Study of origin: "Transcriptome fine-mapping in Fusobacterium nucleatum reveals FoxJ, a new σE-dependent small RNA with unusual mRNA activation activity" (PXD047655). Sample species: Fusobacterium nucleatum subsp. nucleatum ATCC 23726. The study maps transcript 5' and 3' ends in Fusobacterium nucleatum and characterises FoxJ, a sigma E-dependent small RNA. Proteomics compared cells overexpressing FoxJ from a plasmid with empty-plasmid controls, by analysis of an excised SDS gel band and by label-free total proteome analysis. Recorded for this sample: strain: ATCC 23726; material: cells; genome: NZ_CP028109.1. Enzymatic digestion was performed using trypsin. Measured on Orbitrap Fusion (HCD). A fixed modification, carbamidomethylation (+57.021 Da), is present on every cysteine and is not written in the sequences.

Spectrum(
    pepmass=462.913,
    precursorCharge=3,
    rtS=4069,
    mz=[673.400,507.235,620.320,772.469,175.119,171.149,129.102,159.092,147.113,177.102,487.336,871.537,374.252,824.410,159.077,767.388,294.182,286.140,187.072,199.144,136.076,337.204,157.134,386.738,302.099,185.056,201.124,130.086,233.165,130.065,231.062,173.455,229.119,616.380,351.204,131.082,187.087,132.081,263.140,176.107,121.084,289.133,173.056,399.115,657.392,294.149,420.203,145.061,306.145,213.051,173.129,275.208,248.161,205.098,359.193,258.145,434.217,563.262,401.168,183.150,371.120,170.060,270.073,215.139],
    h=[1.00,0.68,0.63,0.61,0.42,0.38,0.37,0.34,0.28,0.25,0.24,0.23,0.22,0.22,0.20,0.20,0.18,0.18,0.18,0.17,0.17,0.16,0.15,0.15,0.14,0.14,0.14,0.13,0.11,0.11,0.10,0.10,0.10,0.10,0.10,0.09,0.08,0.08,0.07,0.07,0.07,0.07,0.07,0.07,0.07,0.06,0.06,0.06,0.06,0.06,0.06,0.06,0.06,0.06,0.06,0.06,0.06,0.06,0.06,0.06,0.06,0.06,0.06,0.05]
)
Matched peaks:
- y1, 175.12
- y3, 374.25
- y4, 487.34
- y5, 616.38
- y6, 673.40
- y6++, 337.20
- y7, 772.47
- y7++, 386.74
- y8, 871.54
- b2, 231.06
- b2-H2O, 213.05
- b3-H2O, 270.07
- b4-H2O, 399.12
- int GEV, 286.14
- int N[Deamidated]GE, 302.10
- int N[Deamidated]GEV, 401.17
Top hit: DN[Deamidated]GEVVVGEIAKR (very strong)
Modifications: deamidation on N2; Calculated monoisotopic mass: 1385.7151 Da; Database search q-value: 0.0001; Protein: Chaperone protein DnaK (dnaK, Q8RH05); Residues: 44-56; Neutral mass: 1385.717 Da